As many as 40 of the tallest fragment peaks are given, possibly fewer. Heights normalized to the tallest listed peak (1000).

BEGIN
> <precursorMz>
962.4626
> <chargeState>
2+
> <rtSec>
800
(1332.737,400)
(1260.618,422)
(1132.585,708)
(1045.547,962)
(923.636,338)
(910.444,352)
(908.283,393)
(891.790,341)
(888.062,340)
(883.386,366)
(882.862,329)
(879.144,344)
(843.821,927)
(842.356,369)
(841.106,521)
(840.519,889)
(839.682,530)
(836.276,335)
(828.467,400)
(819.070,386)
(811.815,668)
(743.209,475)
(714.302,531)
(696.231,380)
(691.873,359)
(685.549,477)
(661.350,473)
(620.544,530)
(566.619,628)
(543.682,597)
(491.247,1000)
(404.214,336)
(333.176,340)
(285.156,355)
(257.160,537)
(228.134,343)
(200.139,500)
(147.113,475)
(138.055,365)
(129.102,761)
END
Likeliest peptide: (+57.02)-NIMM(+15.99)TQSPSSLAVSAGEK (confidence 45%); alternatively (+57.02)-NIM(+15.99)MTQSPSSLAVSAGEK (confidence 20%); alternatively NIM(+15.99)M(+57.02)TQSPSSLAVSAGEK (confidence 5%)
Precursor neutral mass: 1922.911 Da
Fragment assignments (best match):
147.113 → y1
333.176 → y3
404.214 → y4
491.247 → y5
661.350 → y7
1045.547 → y11
1132.585 → y12
285.156 → b2
129.102 → y1-H2O
257.160 → a2

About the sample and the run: Digestion: trypsin. Instrument: Q Exactive HF (fragmentation by HCD).